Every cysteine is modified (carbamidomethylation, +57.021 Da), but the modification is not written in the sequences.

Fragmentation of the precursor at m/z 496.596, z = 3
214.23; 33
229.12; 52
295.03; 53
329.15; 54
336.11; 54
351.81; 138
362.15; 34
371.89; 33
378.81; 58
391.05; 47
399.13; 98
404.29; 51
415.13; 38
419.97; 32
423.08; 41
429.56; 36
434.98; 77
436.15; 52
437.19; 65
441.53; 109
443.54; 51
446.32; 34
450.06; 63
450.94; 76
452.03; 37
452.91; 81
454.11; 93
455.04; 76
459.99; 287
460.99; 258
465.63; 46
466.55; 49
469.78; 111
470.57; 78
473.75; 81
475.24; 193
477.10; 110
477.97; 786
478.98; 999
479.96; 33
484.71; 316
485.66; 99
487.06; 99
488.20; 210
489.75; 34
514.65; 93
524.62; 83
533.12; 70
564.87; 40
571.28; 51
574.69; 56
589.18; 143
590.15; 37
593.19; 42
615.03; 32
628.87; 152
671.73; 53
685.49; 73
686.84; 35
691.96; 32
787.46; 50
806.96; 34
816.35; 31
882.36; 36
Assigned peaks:
b2	214.23
b6 2+	351.81
b8 2+	459.99
y8 2+	514.65
b5-H2O	571.28
b5	589.18
b5 isotope	590.15
y10-H2O 2+	628.87
Best hit: VNFVELDTFLYK - 90%
Modifications: none | Theoretical neutral mass: 1486.7708 Da | Bonds covered: 5 of 11 | Residues the ladder does not order: V1-N2, F3-V4, D7-T8, F9-K12

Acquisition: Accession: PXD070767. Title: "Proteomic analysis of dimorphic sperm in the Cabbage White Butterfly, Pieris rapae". Origin (species): Pieris rapae rapae. Experimental condition: health: wild-caught adult male. Peptides were produced with trypsin as the protease. Instrument: Orbitrap Fusion Lumos (fragmentation by CID). Fragment tolerance: 0.5 m/z.